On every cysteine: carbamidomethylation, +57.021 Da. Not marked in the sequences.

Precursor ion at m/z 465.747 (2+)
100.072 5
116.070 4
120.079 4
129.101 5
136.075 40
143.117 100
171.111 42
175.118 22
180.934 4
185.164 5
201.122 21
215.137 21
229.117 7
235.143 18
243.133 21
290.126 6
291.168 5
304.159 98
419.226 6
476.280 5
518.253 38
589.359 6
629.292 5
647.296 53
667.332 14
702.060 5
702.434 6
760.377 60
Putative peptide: AVIEVDER [0.99]
Molecular formula: C39H67N11O15
Theoretical neutral mass: 929.4818 Da
Intensity explained: 77%
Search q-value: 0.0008
Precursor neutral mass: 929.479 Da
Fragment ions:
a2 143.117
b2 171.111
y1 175.118
int. EV-CO 201.122
int. IE-CO 215.137
int. EV 229.117
int. IE 243.133
y2 304.159
y4 518.253
y5 647.296
y6 760.377

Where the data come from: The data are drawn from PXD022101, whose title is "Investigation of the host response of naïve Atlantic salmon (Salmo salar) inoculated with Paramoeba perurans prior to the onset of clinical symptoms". The specimen is from Salmo salar. Recorded for this sample: material: blood serum. The peptides come from proteins digested with trypsin. The peptide ions were fragmented by HCD; the mass spectrometer was Q Exactive.